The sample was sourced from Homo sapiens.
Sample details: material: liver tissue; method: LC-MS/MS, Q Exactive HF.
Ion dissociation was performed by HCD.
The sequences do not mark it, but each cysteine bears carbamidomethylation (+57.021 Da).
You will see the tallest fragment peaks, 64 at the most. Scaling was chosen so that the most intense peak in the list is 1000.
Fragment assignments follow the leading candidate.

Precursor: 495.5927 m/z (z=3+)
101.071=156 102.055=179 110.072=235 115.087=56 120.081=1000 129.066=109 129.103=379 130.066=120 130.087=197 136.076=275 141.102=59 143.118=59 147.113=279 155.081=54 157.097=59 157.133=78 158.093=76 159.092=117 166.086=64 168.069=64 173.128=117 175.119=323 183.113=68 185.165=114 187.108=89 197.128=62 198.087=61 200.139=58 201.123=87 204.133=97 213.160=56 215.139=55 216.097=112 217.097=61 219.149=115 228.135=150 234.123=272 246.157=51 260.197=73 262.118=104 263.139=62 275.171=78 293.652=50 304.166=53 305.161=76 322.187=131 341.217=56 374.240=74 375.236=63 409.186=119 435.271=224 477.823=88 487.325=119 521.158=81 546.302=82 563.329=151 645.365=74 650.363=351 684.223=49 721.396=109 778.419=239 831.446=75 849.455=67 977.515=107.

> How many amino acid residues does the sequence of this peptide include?
Peptide length = 14 residues.

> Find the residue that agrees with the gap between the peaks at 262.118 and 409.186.
The gap equals 147.068 and corresponds to phenylalanine (F), which has a residue mass of 147.068.

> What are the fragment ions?
175.12,y1 +R
322.19,y2 +F
435.27,y3 +L
563.33,y4 +Q
650.36,y5 +S
721.40,y6 +A
778.42,y7 +G
849.46,y8 +A
977.52,y10 +GA
262.12,b2 +NF
409.19,b3 +F
158.09,y1-17
305.16,y2-17
546.30,y4-17
831.45,y8-18
234.12,a2
129.07,GA internal
129.10,VG-28 internal
157.10,VG internal
198.09,SQ-18 internal
216.10,SQ internal
228.14,VGA internal
304.17,FVG internal
101.07,Imm-Q
120.08,Imm-F

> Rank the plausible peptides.
1. NFFVGAAGASQLFR	high

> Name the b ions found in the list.
b2 and b3.